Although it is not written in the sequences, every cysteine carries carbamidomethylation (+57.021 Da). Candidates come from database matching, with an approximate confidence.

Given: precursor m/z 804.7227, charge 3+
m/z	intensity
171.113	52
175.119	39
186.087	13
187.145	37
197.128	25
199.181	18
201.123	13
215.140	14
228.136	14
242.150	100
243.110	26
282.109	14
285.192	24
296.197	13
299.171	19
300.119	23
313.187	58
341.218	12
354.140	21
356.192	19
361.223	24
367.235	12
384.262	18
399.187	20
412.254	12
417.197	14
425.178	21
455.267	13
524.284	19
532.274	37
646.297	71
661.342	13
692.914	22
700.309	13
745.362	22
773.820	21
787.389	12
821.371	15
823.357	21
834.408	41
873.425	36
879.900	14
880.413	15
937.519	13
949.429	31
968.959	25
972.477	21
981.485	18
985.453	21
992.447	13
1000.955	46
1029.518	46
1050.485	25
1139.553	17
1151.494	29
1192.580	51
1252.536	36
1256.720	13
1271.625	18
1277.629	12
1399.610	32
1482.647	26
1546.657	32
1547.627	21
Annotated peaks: 175.119 -> y(1) | 361.223 -> y(3) | 524.284 -> y(4) | 661.342 -> y(5) | 821.371 -> y(6) | 949.429 -> y(7) | 1151.494 -> y(9) | 1252.536 -> y(10) | 1399.610 -> y(11) | 700.309 -> y(11)^2 | 1546.657 -> y(12) | 773.820 -> y(12)^2 | 823.357 -> y(13)^2 | 879.900 -> y(14)^2 | 1000.955 -> y(17)^2 | 1050.485 -> y(18)^2 | 171.113 -> b(2) | 242.150 -> b(3) | 313.187 -> b(4) | 412.254 -> b(5) | 1482.647 -> y(12)-CH4SO | 968.959 -> y(17)-CH4SO^2 | 992.447 -> y(17)-NH3^2 | 285.192 -> a(4) | 384.262 -> a(5) | 186.087 -> internal GQ | 228.136 -> internal AVG | 243.110 -> internal GGQ | 299.171 -> internal GQL | 341.218 -> internal QLV | 356.192 -> internal GGQL
First choice: GLAAVGGQLVM(ox)FTSDQCHYSVR (99%)
PTMs: oxidation on M11; Calculated monoisotopic mass: 2411.1362 Da; Error: +4.2 ppm; Bond coverage: 16 of 21; Observed mass: 2411.146 Da; Stretches of unproven order: G1-L2, G6-Q8, S14-D15, S20-V21

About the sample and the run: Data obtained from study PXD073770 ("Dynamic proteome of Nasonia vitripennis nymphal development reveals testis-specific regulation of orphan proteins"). Sample from Nasonia vitripennis. The digestion used trypsin. MS instrument: Q Exactive HF.